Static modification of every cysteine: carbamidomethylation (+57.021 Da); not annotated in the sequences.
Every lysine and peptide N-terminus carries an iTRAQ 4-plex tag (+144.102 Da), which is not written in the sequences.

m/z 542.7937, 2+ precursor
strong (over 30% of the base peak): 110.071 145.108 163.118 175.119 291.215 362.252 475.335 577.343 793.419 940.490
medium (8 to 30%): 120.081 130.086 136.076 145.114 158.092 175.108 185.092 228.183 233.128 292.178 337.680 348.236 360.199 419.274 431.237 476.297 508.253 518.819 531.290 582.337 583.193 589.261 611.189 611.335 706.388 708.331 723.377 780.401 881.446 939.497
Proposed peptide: FSEASQK, probability 0.90
PTMs: only the fixed ones; Molecular formula: C42[13C]6H77N11[15N]2O15; Theoretical neutral mass: 1083.5804 Da; Mass error: -7.0 ppm; Bonds covered: 5 of 6; Protein match: Dystonin (Dst, Q91ZU6); Position in protein: 4178-4184; Neutral mass: 1083.573 Da; Order taken from the database: A4-S5
Identified fragments:
120.081: immonium F
145.108: whole tag
291.215: y1
292.178: b1
419.274: y2
508.253: b3
577.343: y4
706.388: y5
793.419: y6

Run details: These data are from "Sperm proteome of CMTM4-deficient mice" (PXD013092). The sample comes from Mus musculus. The sample: material: sperm; itraq mix: Cmtm4 knockout and wild type. The peptides result from digestion with trypsin. Measurements were performed with Q Exactive as the instrument.